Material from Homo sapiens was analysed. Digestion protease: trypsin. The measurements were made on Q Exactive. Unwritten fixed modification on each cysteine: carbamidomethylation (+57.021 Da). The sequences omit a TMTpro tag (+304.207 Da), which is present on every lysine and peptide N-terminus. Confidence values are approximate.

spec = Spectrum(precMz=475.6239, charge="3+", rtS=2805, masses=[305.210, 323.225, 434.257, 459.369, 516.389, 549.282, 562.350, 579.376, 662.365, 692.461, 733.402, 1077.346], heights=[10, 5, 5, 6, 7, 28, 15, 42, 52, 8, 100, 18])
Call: EDLAIQK
Certainty: toss-up
Lower-ranked matches: EDIALQK - toss-up
The I/L forms fit the peaks equally well.
Peak annotations, assuming the first: b1 at 434.257 | b2 at 549.282 | y2-17 at 562.350 | y2 at 579.376 | b3 at 662.365 | y3 at 692.461 | b4 at 733.402